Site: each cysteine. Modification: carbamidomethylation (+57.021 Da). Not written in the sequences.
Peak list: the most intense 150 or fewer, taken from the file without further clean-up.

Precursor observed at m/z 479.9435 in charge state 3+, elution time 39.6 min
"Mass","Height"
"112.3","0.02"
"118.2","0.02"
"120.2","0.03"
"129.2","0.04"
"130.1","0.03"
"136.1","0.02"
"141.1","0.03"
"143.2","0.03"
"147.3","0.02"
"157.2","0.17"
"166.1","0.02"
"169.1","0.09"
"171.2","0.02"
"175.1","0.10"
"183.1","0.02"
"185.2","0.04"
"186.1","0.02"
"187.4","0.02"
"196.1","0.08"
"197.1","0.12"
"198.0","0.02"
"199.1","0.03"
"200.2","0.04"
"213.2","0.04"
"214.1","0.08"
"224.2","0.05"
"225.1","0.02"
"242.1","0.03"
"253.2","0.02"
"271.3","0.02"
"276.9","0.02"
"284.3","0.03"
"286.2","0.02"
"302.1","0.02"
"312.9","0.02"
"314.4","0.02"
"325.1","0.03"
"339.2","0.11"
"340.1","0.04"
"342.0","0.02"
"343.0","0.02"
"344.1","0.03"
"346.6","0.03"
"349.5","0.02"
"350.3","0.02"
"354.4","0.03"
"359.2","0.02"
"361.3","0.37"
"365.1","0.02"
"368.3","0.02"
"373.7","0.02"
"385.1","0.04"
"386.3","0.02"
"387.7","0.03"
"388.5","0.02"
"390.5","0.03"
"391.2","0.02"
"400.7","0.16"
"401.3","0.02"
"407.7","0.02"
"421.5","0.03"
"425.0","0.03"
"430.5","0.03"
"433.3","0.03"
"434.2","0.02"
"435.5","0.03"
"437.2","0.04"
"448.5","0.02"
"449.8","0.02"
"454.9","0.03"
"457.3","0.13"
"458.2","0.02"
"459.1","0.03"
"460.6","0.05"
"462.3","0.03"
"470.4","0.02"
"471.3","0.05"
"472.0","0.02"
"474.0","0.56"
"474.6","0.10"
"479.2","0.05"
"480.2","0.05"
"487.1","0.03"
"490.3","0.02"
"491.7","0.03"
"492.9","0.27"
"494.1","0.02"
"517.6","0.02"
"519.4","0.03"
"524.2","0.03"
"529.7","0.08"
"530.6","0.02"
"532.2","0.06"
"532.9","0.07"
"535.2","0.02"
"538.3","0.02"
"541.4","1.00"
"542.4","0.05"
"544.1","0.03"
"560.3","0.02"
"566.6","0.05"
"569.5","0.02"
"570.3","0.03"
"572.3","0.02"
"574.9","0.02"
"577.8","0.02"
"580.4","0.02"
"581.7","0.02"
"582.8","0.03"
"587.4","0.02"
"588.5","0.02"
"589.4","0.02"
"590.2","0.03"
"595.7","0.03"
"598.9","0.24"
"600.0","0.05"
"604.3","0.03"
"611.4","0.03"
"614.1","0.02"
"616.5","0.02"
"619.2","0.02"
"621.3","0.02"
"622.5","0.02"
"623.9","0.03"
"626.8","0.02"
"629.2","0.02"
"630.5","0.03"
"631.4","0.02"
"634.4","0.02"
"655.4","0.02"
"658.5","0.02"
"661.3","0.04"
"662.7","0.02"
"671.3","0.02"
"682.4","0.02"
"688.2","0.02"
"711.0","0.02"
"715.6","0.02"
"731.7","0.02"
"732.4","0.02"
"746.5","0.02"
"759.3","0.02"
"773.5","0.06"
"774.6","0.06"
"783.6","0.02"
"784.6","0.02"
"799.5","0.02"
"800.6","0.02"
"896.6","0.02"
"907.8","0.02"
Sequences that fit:
1. QLDPAITASRPLR: 99%
Molecular formula: C62H108N20O19
Bond coverage: 5 of 12
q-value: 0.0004
Protein: DNA ligase (ligA, A9VWA4)
Stretches of unproven order: Q1-L2, D3-P4, T7-L12
Interpreted peaks:
ion	m/z
y(4) or y(10)^2+	541.4
p-18^3+	474.0
b(7)-18^2+ or y(10)^3+	361.3
y(9)^2+	492.9
y(11)^2+	598.9
y(1)-18	157.2
y(7)^2+	400.7
y(8)^2+	457.3
b(3)-18	339.2
y(1)	175.1
b(2)	242.1

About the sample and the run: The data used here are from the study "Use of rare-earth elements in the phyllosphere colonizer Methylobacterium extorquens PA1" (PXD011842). The specimen is from Methylorubrum extorquens PA1. The sample: strain: PA1; material: bacterial cells. The protein sample was treated with trypsin for digestion. How were the spectra acquired? On Orbitrap Fusion, using HCD. Fragment tolerance: 0.5 m/z.